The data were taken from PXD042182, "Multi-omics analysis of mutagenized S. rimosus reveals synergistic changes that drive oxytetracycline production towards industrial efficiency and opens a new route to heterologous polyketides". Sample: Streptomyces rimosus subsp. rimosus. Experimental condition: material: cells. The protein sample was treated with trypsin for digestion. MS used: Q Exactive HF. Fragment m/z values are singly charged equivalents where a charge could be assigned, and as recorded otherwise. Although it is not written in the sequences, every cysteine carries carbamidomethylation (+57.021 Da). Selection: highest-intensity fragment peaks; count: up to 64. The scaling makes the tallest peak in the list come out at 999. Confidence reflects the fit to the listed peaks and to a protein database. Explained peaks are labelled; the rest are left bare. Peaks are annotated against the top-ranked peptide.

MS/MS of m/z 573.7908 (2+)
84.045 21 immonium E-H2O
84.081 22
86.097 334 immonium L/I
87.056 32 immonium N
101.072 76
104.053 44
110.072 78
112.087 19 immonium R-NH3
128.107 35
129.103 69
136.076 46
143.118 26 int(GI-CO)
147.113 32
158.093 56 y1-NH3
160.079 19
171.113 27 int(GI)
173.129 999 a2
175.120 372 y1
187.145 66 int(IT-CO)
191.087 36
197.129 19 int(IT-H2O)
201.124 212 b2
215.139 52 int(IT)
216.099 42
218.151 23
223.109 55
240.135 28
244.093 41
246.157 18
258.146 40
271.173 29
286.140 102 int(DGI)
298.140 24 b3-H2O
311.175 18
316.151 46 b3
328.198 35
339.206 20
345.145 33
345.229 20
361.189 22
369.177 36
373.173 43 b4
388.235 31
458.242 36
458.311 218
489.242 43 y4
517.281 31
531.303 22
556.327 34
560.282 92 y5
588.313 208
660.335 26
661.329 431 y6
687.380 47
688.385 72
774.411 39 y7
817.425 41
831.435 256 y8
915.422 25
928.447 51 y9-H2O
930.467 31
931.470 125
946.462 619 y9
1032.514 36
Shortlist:
1. TVDGITANAER (confidence 99%)
Elemental formula: C46H79N15O19; Monoisotopic mass: 1145.5677 Da; Precursor error: -0.5 ppm; Share of listed intensity explained: 68%; Bond coverage: 7 of 10; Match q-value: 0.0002; Protein: Fumarate hydratase class II (fumC, A0ABY3YZL9); Neutral mass: 1145.567 Da; Order not shown by the fragments: T1-V2, N8-E10